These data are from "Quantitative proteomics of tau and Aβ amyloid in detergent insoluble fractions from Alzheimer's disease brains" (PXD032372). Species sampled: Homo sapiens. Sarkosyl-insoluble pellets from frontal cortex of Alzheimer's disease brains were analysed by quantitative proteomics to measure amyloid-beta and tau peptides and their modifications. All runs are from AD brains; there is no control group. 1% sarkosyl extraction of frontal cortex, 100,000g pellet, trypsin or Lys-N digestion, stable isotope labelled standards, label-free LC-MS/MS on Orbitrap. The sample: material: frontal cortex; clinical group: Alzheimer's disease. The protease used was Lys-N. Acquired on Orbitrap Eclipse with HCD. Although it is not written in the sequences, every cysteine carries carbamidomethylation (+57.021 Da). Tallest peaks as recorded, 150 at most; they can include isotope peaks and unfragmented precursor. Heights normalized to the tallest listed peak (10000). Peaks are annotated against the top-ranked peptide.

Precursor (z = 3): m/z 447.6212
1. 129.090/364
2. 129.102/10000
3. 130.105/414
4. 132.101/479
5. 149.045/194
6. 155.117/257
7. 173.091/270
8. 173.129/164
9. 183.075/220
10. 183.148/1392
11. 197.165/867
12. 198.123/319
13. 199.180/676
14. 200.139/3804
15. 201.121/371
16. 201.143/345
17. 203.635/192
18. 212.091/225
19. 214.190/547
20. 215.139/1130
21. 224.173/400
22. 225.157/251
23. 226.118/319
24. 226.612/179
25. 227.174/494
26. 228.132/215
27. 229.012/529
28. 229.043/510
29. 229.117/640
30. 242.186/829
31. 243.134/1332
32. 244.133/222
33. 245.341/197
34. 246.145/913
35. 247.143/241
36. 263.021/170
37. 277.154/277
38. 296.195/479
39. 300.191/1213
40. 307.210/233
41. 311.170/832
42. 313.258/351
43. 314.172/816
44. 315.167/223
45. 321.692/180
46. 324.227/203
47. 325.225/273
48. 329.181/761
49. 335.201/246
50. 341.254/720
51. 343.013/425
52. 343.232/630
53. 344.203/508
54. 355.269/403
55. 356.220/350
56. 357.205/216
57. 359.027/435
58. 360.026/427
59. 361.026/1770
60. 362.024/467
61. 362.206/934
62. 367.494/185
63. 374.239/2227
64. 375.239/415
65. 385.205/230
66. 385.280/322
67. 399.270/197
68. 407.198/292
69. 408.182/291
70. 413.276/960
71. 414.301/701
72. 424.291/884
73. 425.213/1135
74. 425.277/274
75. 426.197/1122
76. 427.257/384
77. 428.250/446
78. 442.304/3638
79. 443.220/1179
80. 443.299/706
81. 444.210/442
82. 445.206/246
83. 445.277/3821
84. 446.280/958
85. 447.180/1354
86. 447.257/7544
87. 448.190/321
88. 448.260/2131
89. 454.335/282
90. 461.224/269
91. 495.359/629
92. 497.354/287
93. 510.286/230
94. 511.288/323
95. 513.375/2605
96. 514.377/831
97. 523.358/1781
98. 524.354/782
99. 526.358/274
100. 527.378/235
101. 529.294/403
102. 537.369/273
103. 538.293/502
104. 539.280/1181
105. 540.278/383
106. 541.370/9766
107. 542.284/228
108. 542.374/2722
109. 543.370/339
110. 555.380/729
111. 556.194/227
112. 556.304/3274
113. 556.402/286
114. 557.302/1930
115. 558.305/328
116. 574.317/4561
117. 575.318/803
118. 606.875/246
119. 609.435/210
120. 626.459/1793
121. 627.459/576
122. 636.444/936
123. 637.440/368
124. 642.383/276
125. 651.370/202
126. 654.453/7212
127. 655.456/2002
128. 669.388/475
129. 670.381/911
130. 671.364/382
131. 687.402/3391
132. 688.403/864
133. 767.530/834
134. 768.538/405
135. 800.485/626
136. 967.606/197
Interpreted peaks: 132.10 -> y1+; 173.13 -> internal TV-CO; 199.18 -> internal IL-CO; 200.14 -> internal AK; 201.12 -> internal TV; 201.14 -> internal AK iso1; 214.19 -> a2+; 215.14 -> internal LT; 224.17 -> b2-H2O+; 225.16 -> b2-NH3+; 227.17 -> internal IL; 228.13 -> y2-H2O+; 229.12 -> y2-NH3+; 242.19 -> b2+; 243.13 -> internal LE; 246.15 -> y2+; 300.19 -> internal TVV; 311.17 -> internal EAK-H2O; 314.17 -> internal LEA; 325.23 -> b3-H2O+; 329.18 -> internal EAK; 335.20 -> y6-H2O++; 343.23 -> b3+; 344.20 -> y6++; 356.22 -> internal ILE; 374.24 -> y3+; 375.24 -> y3+ iso1; 413.28 -> internal LTVV; 424.29 -> b4-H2O+; 425.28 -> b4-NH3+; 427.26 -> internal ILEA; 428.25 -> y4-NH3+; 442.30 -> b4+; 443.22 -> internal EAKN; 445.28 -> y4+; 446.28 -> y4+ iso1; 513.38 -> a5+; 514.38 -> a5+ iso1; 523.36 -> b5-H2O+; 541.37 -> b5+; 542.37 -> b5+ iso1; 556.30 -> y5-H2O+; 557.30 -> y5-H2O+ iso1; 558.31 -> y5-H2O+ iso2; 574.32 -> y5+; 575.32 -> y5+ iso1; 606.88 -> y11++; 626.46 -> a6+; 627.46 -> a6+ iso1; 636.44 -> b6-H2O+; 654.45 -> b6+; 655.46 -> b6+ iso1; 669.39 -> y6-H2O+; 670.38 -> y6-NH3+; 687.40 -> y6+; 688.40 -> y6+ iso1; 767.53 -> b7+; 768.54 -> b7+ iso1; 800.49 -> y7+; 967.61 -> b9+
Candidate sequences:
* KLTVVILEAKNL | 0.99
Modified residues: none | Molecular formula: C62H113N15O17 | Calculated monoisotopic mass: 1339.8439 Da | Bond coverage: 11 of 11 | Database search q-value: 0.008 | Protein: Synaptotagmin-1 (SYT1, P21579) | Organism: Homo sapiens | Precursor neutral mass: 1339.842 Da